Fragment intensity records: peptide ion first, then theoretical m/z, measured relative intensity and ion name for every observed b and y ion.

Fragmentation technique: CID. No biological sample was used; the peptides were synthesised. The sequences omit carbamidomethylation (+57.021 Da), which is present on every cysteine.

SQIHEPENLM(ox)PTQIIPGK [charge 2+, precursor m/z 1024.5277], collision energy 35
301.19	13	y3
414.27	17	y4
466.24	4	b4
527.36	3	y5
557.32	3	y10++
595.28	37	b5
598.27	3	b10++
655.41	3	y6
678.86	1	y12++
692.34	6	b6
756.46	1	y7
817.90	17	b14++
821.38	13	b7
853.51	28	y8
860.44	21	y15++
874.44	17	b15++
916.98	23	y16++
935.42	11	b8
951.47	4	b17++
1000.55	8	y9
1048.51	6	b9
1113.63	2	y10
1195.54	31	b10
1227.68	2	y11
1292.59	2	b11
1356.72	1	y12
1453.77	90	y13
1521.70	5	b13
1582.81	8	y14
1634.78	12	b14
1719.87	4	y15
1747.87	100	b15

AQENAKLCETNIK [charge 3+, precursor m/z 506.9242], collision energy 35
147.11	1	y1
200.10	13	b2
238.15	1	y4++
260.20	1	y2
321.66	1	b6++
329.15	3	b3
374.24	1	y3
378.21	1	b7++
382.68	1	y6++
439.23	3	y7++
443.19	1	b4
458.22	2	b8++
475.29	3	y4
503.27	1	y8++
514.23	1	b5
522.74	1	b9++
538.79	6	y9++
573.27	1	b10++
595.81	17	y10++
604.33	2	y5
630.29	1	b11++
642.32	1	b6
660.33	100	y11++
686.83	1	b12++
724.36	2	y12++
755.40	1	b7
764.36	2	y6
877.44	1	y7
915.44	1	b8
1005.54	1	y8
1044.48	1	b9

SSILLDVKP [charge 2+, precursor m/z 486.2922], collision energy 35
175.07	1	b2
244.17	4	y2
286.18	1	y5++
288.16	1	b3
343.23	6	y3
399.26	3	y7++
401.24	5	b4
428.76	16	b8++
458.26	100	y4
514.32	5	b5
571.34	4	y5
629.35	3	b6
684.43	4	y6
728.42	14	b7
797.51	1	y7
856.51	48	b8
884.55	1	y8

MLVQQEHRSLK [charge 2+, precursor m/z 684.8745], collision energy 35
245.13	27	b2
260.20	4	y2
320.70	1	y5++
344.20	15	b3
347.23	17	y3
385.22	2	y6++
449.25	6	y7++
472.26	11	b4
503.33	42	y4
511.76	49	b8++
513.28	27	y8++
555.28	92	b9++
562.81	100	y9++
600.32	10	b5
611.82	100	b10++
619.35	31	y10++
640.39	88	y5
729.36	17	b6
769.43	49	y6
866.42	31	b7
897.49	64	y7
1022.52	32	b8
1025.55	42	y8
1109.55	11	b9
1124.62	20	y9
1222.64	21	b10
1237.70	1	y10

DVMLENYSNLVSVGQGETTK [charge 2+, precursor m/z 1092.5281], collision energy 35
346.14	1	b3
349.21	2	y3
459.23	1	b4
478.25	1	y4
503.26	1	y10++
535.27	7	y5
588.27	3	b5
660.34	1	y13++
663.33	3	y6
702.31	4	b6
720.35	88	y7
819.42	13	y8
863.42	1	y16++
865.38	7	b7
906.45	100	y9
919.96	5	y17++
952.41	2	b8
985.48	4	y18++
1005.52	19	y10
1035.01	1	y19++
1066.45	5	b9
1118.61	6	y11
1179.54	15	b10
1232.65	7	y12
1278.60	47	b11
1319.68	16	y13
1365.64	5	b12
1464.70	17	b13
1482.74	4	y14
1521.73	2	b14
1596.79	5	y15
1649.78	3	b15
1706.81	1	b16
1725.83	2	y16
1835.85	2	b17
1838.91	1	y17
1936.90	1	b18
1969.95	1	y18